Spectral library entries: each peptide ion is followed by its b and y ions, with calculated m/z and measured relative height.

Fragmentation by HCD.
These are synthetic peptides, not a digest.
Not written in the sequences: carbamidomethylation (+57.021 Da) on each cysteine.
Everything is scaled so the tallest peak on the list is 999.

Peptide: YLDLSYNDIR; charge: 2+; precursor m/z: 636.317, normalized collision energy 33
175.119 142 (y1) | 277.155 192 (b2) | 288.203 604 (y2) | 392.182 376 (b3) | 403.230 26 (y3) | 440.730 5 (y7++) | 517.273 71 (y4) | 592.298 5 (b5)
680.336 210 (y5) | 767.368 562 (y6) | 880.452 388 (y7) | 995.479 999 (y8) | 1108.563 126 (y9)

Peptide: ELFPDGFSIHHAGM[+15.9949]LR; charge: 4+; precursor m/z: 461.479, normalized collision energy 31
175.119 289 (y1) | 218.123 47 (y3++) | 243.134 252 (b2) | 279.810 28 (y7+++) | 282.152 14 (y5++) | 288.203 158 (y2) | 346.515 32 (y9+++) | 350.682 439 (y6++)
414.545 22 (y11+++) | 419.211 525 (y7++) | 435.238 76 (y3) | 475.753 143 (y8++) | 485.238 999 (y13+++) | 492.260 143 (y4) | 519.269 473 (y9++) | 534.261 137 (y14+++)
563.297 451 (y5) | 572.277 17 (b10++) | 592.803 108 (y10++) | 602.282 73 (b5) | 621.314 566 (y11++) | 659.304 31 (b6) | 676.325 5 (b12++) | 678.828 416 (y12++)
700.356 374 (y6) | 727.354 158 (y13++) | 778.354 20 (b14++) | 837.415 94 (y7) | 893.404 12 (b8) | 1037.531 50 (y9)

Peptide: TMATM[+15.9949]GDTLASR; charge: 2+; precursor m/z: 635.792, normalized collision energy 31
175.119 580 (y1) | 233.095 999 (b2) | 262.151 367 (y2) | 304.133 224 (b3) | 333.188 360 (y3) | 360.188 69 (y7++) | 405.180 58 (b4) | 433.705 265 (y8++)
446.272 87 (y4) | 484.229 195 (y9++) | 519.748 105 (y10++) | 547.320 388 (y5) | 552.216 29 (b5) | 585.268 38 (y11++) | 609.237 15 (b6) | 662.347 120 (y6)
719.368 942 (y7) | 724.264 3 (b7) | 825.312 9 (b8) | 866.404 436 (y8) | 938.396 15 (b9) | 967.451 348 (y9) | 1038.488 662 (y10) | 1169.529 14 (y11)

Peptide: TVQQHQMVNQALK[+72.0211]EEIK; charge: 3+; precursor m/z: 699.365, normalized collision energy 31
147.113 307 (y1) | 201.123 665 (b2) | 260.197 77 (y2) | 359.703 63 (y5++) | 389.239 128 (y3) | 416.245 30 (y6++) | 427.203 381 (b7++) | 451.763 26 (y7++)
457.241 57 (b4) | 476.737 195 (b8++) | 518.282 159 (y4) | 533.759 43 (b9++) | 594.299 20 (b5) | 597.788 66 (b10++) | 633.306 269 (b11++) | 718.398 587 (y5)
722.358 230 (b6) | 820.427 188 (y13++) | 831.482 999 (y6) | 853.398 483 (b7) | 884.457 88 (y14++) | 902.519 954 (y7) | 948.486 124 (y15++) | 952.467 229 (b8)
1030.578 84 (y8) | 1066.510 482 (b9) | 1265.606 29 (b11)

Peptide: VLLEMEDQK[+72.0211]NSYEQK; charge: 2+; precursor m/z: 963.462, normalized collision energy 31
147.113 181 (y1) | 213.160 999 (b2) | 275.171 164 (y2) | 326.244 251 (b3) | 404.214 142 (y3) | 455.286 119 (b4) | 567.277 134 (y4) | 579.789 9 (b9++)
606.281 49 (y9++) | 654.309 235 (y5) | 680.327 8 (b11++) | 715.370 35 (b6) | 736.322 24 (y11++) | 768.352 273 (y6) | 826.380 21 (b13++) | 830.396 15 (b7)
857.385 14 (y13++) | 958.455 31 (b8) | 968.468 180 (y7) | 1096.527 152 (y8) | 1211.554 209 (y9) | 1272.614 10 (b10) | 1340.596 224 (y10) | 1471.637 181 (y11)
1600.680 140 (y12) | 1713.764 53 (y13)

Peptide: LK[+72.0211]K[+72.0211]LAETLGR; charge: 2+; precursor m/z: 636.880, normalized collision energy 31
175.119 277 (y1) | 232.140 102 (y2) | 288.161 6 (y5++) | 314.207 519 (b2) | 345.224 49 (y3) | 446.272 184 (y4) | 480.280 23 (y8++) | 514.324 395 (b3)
575.315 251 (y5) | 580.338 194 (y9++) | 627.408 31 (b4) | 646.352 521 (y6) | 698.445 9 (b5) | 759.436 804 (y7) | 928.535 11 (b7) | 959.552 999 (y8)
1159.668 41 (y9)

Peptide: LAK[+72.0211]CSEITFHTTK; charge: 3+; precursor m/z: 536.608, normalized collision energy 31
147.113 647 (y1) | 185.128 380 (b2) | 243.637 76 (y4++) | 248.160 168 (y2) | 316.657 17 (b5++) | 317.171 175 (y5++) | 349.208 403 (y3) | 367.695 120 (y6++)
385.245 428 (b3) | 424.237 105 (y7++) | 437.721 4 (b7++) | 486.267 399 (y4) | 488.759 14 (y8++) | 532.275 67 (y9++) | 561.779 46 (b9++) | 633.336 656 (y5)
680.832 79 (b11++) | 734.383 999 (y6) | 761.350 23 (b6) | 847.467 433 (y7) | 975.482 53 (b8) | 976.510 131 (y8) | 1063.542 349 (y9)

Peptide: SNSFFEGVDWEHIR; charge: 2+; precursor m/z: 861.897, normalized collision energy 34
175.119 372 (y1) | 202.082 590 (b2) | 288.203 161 (y2) | 289.114 459 (b3) | 425.262 351 (y3) | 436.183 53 (b4) | 554.305 178 (y4) | 570.775 28 (y9++)
644.309 31 (y10++) | 740.384 879 (y5) | 855.411 468 (y6) | 954.479 155 (y7) | 1011.501 999 (y8) | 1140.543 771 (y9) | 1287.612 819 (y10) | 1434.680 185 (y11)
1521.712 58 (y12)

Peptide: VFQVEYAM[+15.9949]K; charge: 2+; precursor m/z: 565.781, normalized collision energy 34
147.113 324 (y1) | 247.144 495 (b2) | 294.148 510 (y2) | 365.185 522 (y3) | 375.203 460 (b3) | 442.713 17 (y7++) | 474.271 34 (b4) | 516.247 25 (y8++)
528.249 670 (y4) | 657.291 749 (y5) | 756.360 999 (y6) | 884.418 586 (y7) | 1031.487 168 (y8)